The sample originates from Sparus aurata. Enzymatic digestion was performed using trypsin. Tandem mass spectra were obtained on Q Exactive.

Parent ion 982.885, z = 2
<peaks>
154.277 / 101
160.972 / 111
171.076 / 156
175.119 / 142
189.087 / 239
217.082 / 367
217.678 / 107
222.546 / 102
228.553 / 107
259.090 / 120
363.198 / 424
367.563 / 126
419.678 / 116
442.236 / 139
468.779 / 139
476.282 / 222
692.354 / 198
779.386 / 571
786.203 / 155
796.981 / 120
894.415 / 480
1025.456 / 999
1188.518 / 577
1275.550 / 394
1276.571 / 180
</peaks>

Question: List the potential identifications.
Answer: SEEDDNSYMDSSEITSR
Confidence in the match: 0.99

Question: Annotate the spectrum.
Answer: [(175.119, "y1"), (363.198, "y3"), (476.282, "y4"), (692.354, "y6"), (779.386, "y7"), (894.415, "y8"), (1025.456, "y9"), (1188.518, "y10"), (1275.550, "y11"), (217.082, "b2"), (189.087, "a2"), (259.090, "internal-EE")]

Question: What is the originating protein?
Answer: Complement C3-like (LOC115582874, A0A671YQN5), residues 742 to 758; the same sequence is also encoded elsewhere (other genes: 2).

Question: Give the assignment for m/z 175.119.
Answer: The peak at m/z 175.119 comes from y1, that is, the last residue (R), charge 1+.

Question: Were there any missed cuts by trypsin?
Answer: No.

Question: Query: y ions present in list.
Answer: y1, y3, y4, y6, y7, y8, y9, y10 and y11.